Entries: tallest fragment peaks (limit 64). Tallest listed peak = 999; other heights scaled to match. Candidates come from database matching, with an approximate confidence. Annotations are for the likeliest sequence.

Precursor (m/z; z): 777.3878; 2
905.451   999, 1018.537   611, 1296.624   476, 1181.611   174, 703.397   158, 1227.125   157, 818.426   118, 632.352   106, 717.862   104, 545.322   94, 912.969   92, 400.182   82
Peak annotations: y4+ 545.322; y5+ 632.352; y6+ 703.397; y7+ 818.426; y8+ 905.451; y9+ 1018.537; y10+ 1181.611; y11+ 1296.624
Hits:
1) ASVDYLSDASWLAR (0.99)
Molecular formula: C69H104N18O23 | Theoretical neutral mass: 1552.7522 Da | Mass error: +5.7 ppm | Backbone bonds with an ion: 8 of 13 | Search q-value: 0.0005 | Measured neutral mass: 1552.761 Da | Stretches of unproven order: A1-V3, W11-R14

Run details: Biological source: Arabidopsis thaliana. Sample details: strain: Col-0; time: 2.5 weeks growth; medium: soil, 16 hour photoperiod. The digesting enzyme was trypsin. These spectra were measured on Q Exactive.